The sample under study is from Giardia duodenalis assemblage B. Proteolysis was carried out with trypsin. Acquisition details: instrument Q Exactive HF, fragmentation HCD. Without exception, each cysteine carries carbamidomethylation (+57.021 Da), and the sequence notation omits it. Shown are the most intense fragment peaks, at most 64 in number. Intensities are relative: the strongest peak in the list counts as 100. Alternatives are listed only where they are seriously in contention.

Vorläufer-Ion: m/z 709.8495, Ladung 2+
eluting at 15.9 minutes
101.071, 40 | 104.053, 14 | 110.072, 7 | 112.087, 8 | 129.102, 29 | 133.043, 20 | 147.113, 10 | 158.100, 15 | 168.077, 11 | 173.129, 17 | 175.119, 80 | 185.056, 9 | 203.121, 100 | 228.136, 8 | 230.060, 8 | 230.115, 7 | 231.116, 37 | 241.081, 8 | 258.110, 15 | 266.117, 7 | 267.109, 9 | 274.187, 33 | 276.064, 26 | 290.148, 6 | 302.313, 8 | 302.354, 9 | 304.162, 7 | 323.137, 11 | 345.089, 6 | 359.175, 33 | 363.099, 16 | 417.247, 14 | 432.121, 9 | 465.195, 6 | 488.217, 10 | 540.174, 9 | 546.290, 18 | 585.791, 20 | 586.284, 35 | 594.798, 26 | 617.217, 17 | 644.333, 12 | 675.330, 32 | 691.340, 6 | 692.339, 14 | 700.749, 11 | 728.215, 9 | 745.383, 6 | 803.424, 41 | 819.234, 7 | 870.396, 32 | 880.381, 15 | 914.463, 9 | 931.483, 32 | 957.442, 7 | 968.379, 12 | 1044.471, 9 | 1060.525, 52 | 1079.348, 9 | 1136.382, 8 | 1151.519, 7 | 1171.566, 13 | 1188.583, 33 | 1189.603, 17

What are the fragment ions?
{"175.12": "y1 +R", "304.16": "y2 +E", "417.25": "y3 +L", "546.29": "y4 +E", "675.33": "y5 +E", "803.42": "y6 +K", "931.48": "y7 +Q", "1060.53": "y8 +E", "1188.58": "y9 +Q", "594.80": "y9 2+", "644.33": "y10 2+ +V", "231.12": "b2 +MV", "359.18": "b3 +Q", "488.22": "b4 +E", "914.46": "y7-NH3", "1171.57": "y9-NH3", "585.79": "y9-H2O 2+", "586.28": "y9-NH3 2+", "203.12": "a2", "228.14": "int VQ", "230.12": "int QE-CO", "258.11": "int QE", "101.07": "Imm-Q", "104.05": "Imm-M", "112.09": "Imm-R-NH3"}

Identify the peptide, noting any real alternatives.
MVQEQKEELER - 0.99